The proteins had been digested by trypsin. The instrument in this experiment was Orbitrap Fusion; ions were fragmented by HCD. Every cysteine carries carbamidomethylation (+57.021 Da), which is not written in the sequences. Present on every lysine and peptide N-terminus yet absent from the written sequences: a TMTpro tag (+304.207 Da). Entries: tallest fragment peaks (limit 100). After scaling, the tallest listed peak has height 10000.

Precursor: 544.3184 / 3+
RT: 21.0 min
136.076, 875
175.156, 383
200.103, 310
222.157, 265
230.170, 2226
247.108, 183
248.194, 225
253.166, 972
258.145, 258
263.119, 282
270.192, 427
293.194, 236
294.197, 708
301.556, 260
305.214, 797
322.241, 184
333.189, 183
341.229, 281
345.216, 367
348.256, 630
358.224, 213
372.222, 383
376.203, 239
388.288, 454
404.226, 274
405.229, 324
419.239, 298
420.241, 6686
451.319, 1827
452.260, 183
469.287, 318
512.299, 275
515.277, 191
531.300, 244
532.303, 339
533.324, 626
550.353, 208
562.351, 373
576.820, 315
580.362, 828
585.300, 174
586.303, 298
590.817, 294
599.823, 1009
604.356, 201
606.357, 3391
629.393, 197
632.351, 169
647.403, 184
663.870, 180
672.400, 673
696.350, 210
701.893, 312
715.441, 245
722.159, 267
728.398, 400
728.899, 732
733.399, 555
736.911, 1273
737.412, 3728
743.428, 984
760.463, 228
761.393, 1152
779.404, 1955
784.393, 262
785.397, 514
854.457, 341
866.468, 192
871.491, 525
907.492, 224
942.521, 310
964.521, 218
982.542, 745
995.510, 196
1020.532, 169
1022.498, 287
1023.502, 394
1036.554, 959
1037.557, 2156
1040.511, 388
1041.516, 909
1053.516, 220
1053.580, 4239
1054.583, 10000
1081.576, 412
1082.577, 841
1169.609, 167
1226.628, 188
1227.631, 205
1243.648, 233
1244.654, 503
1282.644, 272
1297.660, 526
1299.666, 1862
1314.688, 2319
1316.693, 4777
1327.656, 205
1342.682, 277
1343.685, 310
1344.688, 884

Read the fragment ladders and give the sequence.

The precursor's neutral mass is 1629.933 Da, given m/z 544.3184 and charge 3+.

Start at 19.018 (water plus a proton) and follow the y series from the C-terminus:
y1 451.319: +432.301 = K(+304.21)
y2 580.362: +129.043 = E
y3 743.428: +163.066 = Y
y4 871.491: +128.063 = Q
y5 942.521: +71.030 = A
Delta mass, final y ion to intact peptide (MH+): 688.42 = an unassigned stretch

b series, N-terminal residue first, counted from a proton (1.007):
b1 420.241: +419.234 = D with the terminal +304.21
b2 533.324: +113.083 = L/I
b4 760.463: +227.139 = a mass that would fit A + R, or L/I + N, or Q + V

From b 533.324, y 942.521 and the neutral mass: 156.10 = R

So the match is DIRAQYEK, and its mass works out to 1629.934 Da. The steps do not tell L from I, so the letters chosen there are not shown by the ladders.

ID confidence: 99%
Interpreted peaks: 451.319 [y1] | 580.362 [y2] | 743.428 [y3] | 871.491 [y4] | 942.521 [y5] | 606.357 [y7++] | 420.241 [b1] | 533.324 [b2] | 345.216 [b3++] | 760.463 [b4] | 590.817 [b7++] | 562.351 [y2-H2O] | 854.457 [y4-NH3] | 672.400 [b3-NH3] | 341.229 [int(IRA)] | 469.287 [int(IRAQ)] | 136.076 [Y immonium] | 305.214 [tag ion]